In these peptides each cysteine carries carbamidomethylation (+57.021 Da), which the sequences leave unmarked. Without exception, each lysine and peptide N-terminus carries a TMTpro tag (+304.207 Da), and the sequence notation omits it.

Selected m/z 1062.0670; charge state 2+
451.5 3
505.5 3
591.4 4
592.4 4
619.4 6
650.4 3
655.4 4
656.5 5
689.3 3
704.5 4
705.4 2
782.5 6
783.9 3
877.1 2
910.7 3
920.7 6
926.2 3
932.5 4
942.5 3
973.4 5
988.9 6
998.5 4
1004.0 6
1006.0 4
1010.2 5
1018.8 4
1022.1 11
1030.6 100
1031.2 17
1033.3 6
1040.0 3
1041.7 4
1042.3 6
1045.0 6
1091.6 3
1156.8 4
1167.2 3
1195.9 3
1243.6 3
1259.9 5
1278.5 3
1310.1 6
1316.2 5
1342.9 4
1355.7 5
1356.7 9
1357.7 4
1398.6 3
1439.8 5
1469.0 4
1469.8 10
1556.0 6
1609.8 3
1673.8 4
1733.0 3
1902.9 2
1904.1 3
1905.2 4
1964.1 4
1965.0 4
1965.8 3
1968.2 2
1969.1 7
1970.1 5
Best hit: SLNYWCNLLGM(ox)K
Confidence in the match: 0.90
Formula: C83[13C]14H153N19[15N]4O25S2; Calculated mass: 2122.1200 Da; Bonds covered: 6 of 11; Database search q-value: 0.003; Measured neutral mass: 2122.119 Da; Order taken from the database: S1-L2, W5-L8, G10-M11
Interpreted peaks:
| m/z | ion |
|---|---|
| 451.5 | y1 |
| 505.5 | b2 |
| 591.4 | a3 |
| 619.4 | b3 |
| 655.4 | y3 |
| 782.5 | b4 |
| 1355.7 | b8 |
| 1469.0 | b9 |

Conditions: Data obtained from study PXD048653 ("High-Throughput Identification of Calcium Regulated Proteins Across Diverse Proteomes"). The sample material stems from Homo sapiens. Experimental condition: strain: HEK293T; material: cell lysate, soluble fraction after heating; treatment: thermal gradient 42-62 °C (PISA); fraction: 2. The digestion used trypsin. Setup: Orbitrap Eclipse, CID. The fragment scans are low resolution (about ±0.5 m/z).